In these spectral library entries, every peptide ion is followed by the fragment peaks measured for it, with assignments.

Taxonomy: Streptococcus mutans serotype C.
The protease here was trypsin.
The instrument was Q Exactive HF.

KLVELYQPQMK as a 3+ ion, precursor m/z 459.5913
• 101.072 <18> Imm-Q
• 119.050 <6>
• 120.081 <4>
• 129.102 <27> y1-H2O
• 130.087 <5> y1-NH3
• 136.076 <100> Imm-Y
• 136.087 <6>
• 147.114 <6> y1
• 217.052 <34>
• 226.120 <22> int. QP
• 278.155 <7> y2
• 303.673 <27>
• 337.153 <14>
• 342.205 <5> int. LVE
• 389.188 <7> y3-NH3
• 470.294 <5> b4
• 503.264 <50> y4
• 583.385 <31> b5
• 614.298 <20> y5-NH3
• 746.453 <15> b6
Confidence in the match: 99%

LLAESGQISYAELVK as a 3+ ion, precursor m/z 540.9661
• 119.049 <8>
• 120.081 <39>
• 129.066 <10>
• 129.102 <34> y1-H2O
• 130.065 <13>
• 130.086 <21> y1-NH3
• 132.081 <6>
• 136.076 <95> Imm-Y
• 145.061 <8> int. SG
• 147.113 <31> y1
• 157.133 <9> int. LA-CO
• 159.077 <4>
• 159.091 <24>
• 162.087 <7>
• 164.110 <6>
• 173.092 <16> int. AE-CO
• 173.128 <6> int. IS-CO
• 175.119 <8>
• 183.149 <20>
• 185.128 <12> int. LA
• 186.086 <16> int. GQ
• 187.144 <7>
• 191.081 <19>
• 197.128 <10>
• 199.071 <3>
• 199.180 <71> a2
• 201.087 <38> int. AE
• 201.122 <3> int. IS
• 207.113 <11> int. YA-CO
• 211.143 <4>
• 223.107 <32> int. SY-CO
• 227.175 <40> b2
• 235.108 <10> int. YA
• 243.134 <10> int. EL
• 246.181 <26> y2
• 251.102 <9> int. SY
• 255.109 <3> int. SGQ-H2O
• 263.103 <3>
• 272.171 <17>
• 273.118 <23> int. SGQ
• 288.118 <9> int. AES
• 298.211 <13> b3
• 303.649 <4>
• 303.690 <7>
• 314.170 <36> int. LAE
• 322.139 <13> int. SYA
• 341.183 <6>
• 351.158 <4>
• 358.209 <3>
• 359.265 <19> y3
• 362.165 <4>
• 364.148 <19> int. YAE
• 383.194 <9>
• 384.150 <8>
• 385.241 <3>
• 386.202 <9> int. SGQI
• 409.234 <10>
• 427.253 <13> b4
• 433.171 <10>
• 449.240 <4>
• 451.179 <21> int. SYAE
• 470.295 <3> y4-H2O
• 473.200 <7>
• 477.235 <13> int. YAEL
• 488.305 <16> y4
• 496.276 <8> b5-H2O
• 497.233 <3>
• 514.286 <7> b5
• 536.272 <8>
• 546.250 <13>
• 553.303 <4> b6-H2O
• 559.345 <56> y5
• 564.264 <18>
• 571.308 <10> b6
• 580.321 <25>
• 586.283 <11>
• 588.336 <25>
• 645.326 <6>
• 651.392 <9>
• 654.346 <3>
• 659.367 <7>
• 663.335 <7>
• 664.329 <3>
• 670.832 <3>
• 671.349 <3>
• 679.388 <13>
• 681.352 <8> b7-H2O
• 682.345 <3> b7-NH3
• 699.367 <19> b7
• 705.849 <3>
• 706.348 <6>
• 722.406 <52> y6
• 774.394 <6>
• 798.456 <3>
• 809.439 <100> y7
• 826.451 <7>
• 922.520 <22> y8
• 968.476 <6>
• 990.526 <3>
• 1194.642 <3> y11
Confidence in the match: 99%

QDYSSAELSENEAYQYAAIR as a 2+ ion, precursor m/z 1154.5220
• 175.119 <20> y1
• 217.294 <34>
• 226.082 <6> b2-H2O
• 244.093 <27> b2
• 251.101 <6> int. YS
• 288.204 <5> y2
• 303.691 <13>
• 359.241 <9> y3
• 362.130 <6>
• 375.150 <5> int. SSAE
• 390.129 <23> b3-NH3
• 407.156 <23> b3
• 416.388 <5>
• 430.276 <18> y4
• 477.162 <10> b4-NH3
• 528.169 <7>
• 546.182 <17>
• 563.205 <6> b5-H2O
• 593.342 <29> y5
• 617.224 <9>
• 721.398 <21> y6
• 884.461 <24> y7
• 955.506 <28> y8
• 1084.541 <18> y9
• 1145.997 <6> precursor-NH3(2+)
• 1198.587 <37> y10
• 1199.573 <15>
• 1327.629 <39> y11
• 1414.650 <100> y12
• 1527.738 <59> y13
• 1639.726 <6>
• 1656.783 <33> y14
• 1727.799 <16> y15
• 1814.823 <23>
• 1901.905 <11> y17
• 1902.885 <9>
Confidence in the match: 99%

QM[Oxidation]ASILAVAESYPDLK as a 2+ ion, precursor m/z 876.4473
• 129.102 <11> y1-H2O
• 136.076 <11> Imm-Y
• 147.112 <14> y1
• 167.081 <8>
• 184.107 <11>
• 195.076 <26>
• 201.123 <9> int. SI
• 213.087 <16> int. PD
• 258.089 <12> b2-H2O
• 259.074 <47> b2-NH3
• 260.197 <41> y2
• 330.110 <28> b3-NH3
• 399.132 <60>
• 417.142 <27> b4-NH3
• 434.167 <11> b4
• 472.276 <100> y4
• 484.221 <12>
• 512.217 <38>
• 529.241 <11> b5-H2O
• 530.228 <10> b5-NH3
• 617.324 <9> y5-H2O
• 643.312 <10> b6-NH3
• 722.370 <11> y6
• 723.355 <10>
• 851.414 <16> y7
• 867.425 <12> precursor-H2O(2+)
• 922.453 <48> y8
• 987.441 <13>
• 1021.505 <43> y9
• 1092.546 <43> y10
• 1205.646 <51> y11
• 1206.627 <12>
• 1405.687 <15>
Confidence in the match: 99%